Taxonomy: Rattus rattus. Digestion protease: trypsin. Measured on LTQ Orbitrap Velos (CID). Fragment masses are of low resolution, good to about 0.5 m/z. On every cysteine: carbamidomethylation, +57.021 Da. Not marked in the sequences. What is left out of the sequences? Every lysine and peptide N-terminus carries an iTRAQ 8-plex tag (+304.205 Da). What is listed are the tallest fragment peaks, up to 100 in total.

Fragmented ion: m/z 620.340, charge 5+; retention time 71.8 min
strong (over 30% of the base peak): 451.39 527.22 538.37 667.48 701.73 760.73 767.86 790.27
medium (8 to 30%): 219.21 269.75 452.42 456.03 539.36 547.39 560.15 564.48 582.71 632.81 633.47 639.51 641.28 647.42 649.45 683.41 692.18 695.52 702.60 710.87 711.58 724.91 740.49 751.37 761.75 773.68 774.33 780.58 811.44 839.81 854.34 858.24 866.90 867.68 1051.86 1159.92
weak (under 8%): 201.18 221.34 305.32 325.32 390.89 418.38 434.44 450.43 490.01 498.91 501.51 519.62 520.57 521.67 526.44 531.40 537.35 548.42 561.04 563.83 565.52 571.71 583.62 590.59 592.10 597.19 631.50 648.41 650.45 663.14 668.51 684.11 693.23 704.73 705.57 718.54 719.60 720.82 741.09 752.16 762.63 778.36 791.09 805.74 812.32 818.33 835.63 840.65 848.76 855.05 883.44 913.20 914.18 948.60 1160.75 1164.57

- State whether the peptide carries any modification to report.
  Yes, list oxidation on M11.

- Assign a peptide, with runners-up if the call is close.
  ELVDKATNVVM[Oxidation]NYSEIESK
Confidence: almost certain, 99%

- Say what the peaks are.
  451.39 = y1, 538.37 = y2, 269.75 = y2 2+, 667.48 = y3, 780.58 = y4, 710.87 = y9 2+, 760.73 = y10 2+, 866.90 = y12 2+, 547.39 = b2, 683.41 = b7 2+, 740.49 = b8 2+, 790.27 = b9 2+, 839.81 = b10 2+, 913.20 = b11 2+, 1051.86 = b13 2+, 649.45 = y3-H2O, 1159.92 = b15 2+ or y7, 452.42 = y1 iso1, 539.36 = y2 iso1, 548.42 = b2 iso1, 668.51 = y3 iso1

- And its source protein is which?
  Clathrin interactor 1 (Clint1, A0A0G2JW94, Rattus norvegicus), residues 9 to 27.

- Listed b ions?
  b2, b7, b8, b9, b10, b11 and b13.

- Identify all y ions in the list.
  y1, y2, y3, y4, y9, y10 and y12.